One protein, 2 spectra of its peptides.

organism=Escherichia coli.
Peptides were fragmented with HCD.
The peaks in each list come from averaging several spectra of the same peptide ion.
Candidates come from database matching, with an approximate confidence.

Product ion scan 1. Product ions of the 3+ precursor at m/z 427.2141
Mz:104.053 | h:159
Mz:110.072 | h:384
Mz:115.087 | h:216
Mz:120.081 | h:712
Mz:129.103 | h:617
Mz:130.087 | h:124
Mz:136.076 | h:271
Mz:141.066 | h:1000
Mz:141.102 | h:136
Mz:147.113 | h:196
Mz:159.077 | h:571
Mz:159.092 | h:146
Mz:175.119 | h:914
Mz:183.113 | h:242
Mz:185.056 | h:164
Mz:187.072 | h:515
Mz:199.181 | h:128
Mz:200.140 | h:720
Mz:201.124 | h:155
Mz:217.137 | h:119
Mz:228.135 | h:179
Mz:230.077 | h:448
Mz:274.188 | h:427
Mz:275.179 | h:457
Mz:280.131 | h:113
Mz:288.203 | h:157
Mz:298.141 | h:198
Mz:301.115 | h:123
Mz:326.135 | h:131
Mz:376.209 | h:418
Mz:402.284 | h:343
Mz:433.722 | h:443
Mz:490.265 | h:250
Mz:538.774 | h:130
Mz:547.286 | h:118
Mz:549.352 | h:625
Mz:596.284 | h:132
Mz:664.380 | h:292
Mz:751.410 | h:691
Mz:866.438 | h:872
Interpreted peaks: 175.119 y1+ +R | 274.188 y2+ +V | 402.284 y3+ +K | 549.352 y4+ +F | 275.179 y4++ | 664.380 y5+ +D | 751.410 y6+ +S | 376.209 y6++ | 866.438 y7+ +D | 433.722 y7++ | 490.265 y8++ +L | 547.286 y9++ +N | 187.072 b2+ +AD | 301.115 b3+ +N | 538.774 y9-NH3++ | 596.284 y10-NH3++ | 159.077 a2+ | 200.140 int NL-CO | 228.135 int NL | 230.077 int DN | 120.081 Imm-F
Assignment: ADNLDSDFKVR [firm, 99%]

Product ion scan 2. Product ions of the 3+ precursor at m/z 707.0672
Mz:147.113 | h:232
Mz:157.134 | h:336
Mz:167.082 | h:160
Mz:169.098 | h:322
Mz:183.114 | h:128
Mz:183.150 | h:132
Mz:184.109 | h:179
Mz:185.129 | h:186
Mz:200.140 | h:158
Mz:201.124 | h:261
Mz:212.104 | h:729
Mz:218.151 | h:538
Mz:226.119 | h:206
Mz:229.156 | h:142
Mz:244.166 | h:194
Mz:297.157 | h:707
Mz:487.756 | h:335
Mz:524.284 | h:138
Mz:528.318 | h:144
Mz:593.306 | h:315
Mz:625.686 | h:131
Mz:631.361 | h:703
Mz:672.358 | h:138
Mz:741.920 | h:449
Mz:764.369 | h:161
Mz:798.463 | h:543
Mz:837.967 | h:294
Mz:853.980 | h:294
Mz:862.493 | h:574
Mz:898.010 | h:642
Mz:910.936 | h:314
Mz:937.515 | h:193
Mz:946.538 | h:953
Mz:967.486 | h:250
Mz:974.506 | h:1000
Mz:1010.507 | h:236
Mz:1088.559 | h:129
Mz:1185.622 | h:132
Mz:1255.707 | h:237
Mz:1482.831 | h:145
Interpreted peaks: 147.113 y1+ +K | 218.151 y2+ +A | 672.358 y6+ | 528.318 y9++ +VRK | 1255.707 y11+ +AE | 1482.831 y13+ +NI | 741.920 y13++ | 798.463 y14++ +I | 862.493 y15++ +Q | 898.010 y16++ +A | 946.538 y17++ +P | 631.361 y17+++ | 524.284 b6+ | 201.124 y2-NH3+ | 853.980 y15-NH3++ | 200.140 a3+ | 157.134 int IA-CO | 169.098 int PA | 185.129 int IA | 297.157 int PAQ
Assignment: AGVPAQINIAEVRKPELDAK [firm, 99%]

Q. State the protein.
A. Small ribosomal subunit protein uS3 (rpsC, P0A7V3).

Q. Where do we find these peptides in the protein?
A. ADNLDSDFKVR (30-40), AGVPAQINIAEVRKPELDAK (95-114).

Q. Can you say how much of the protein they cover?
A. Of 233 residues, they cover 31 (13%).